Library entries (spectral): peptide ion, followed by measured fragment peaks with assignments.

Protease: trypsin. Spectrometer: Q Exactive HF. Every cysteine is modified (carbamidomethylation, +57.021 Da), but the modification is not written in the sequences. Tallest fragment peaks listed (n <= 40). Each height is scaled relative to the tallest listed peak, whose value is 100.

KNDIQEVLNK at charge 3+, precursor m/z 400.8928
84.045  80 <imm E-H2O>
84.081  65 <imm K-NH3>
86.097  100 <imm L/I>
101.072  38 <imm Q>
102.056  29 <imm E>
110.072  18
120.081  11
129.066  7
129.103  60 <y1-H2O>
130.087  18 <y1-NH3>
136.076  12
147.113  30 <y1>
175.119  42
183.113  8
199.108  6
199.181  7
201.124  11 <DI-CO internal>
209.092  8
213.621  10
222.135  19
226.119  18 <b2-NH3>
228.134  7 <LN internal>
229.119  10 <DI internal>
241.082  8
243.146  11 <b2>
244.129  12 <y2-NH3>
261.156  44 <y2>
263.106  7
271.177  6
340.160  7 <b3-H2O>
341.145  9 <b3-NH3>
358.173  31 <b3>
374.240  24 <y3>
375.199  12
382.188  13
454.233  9 <b4-NH3>
471.257  16 <b4>
473.309  11 <y4>
488.284  15
602.356  8 <y5>
Match confidence: 99%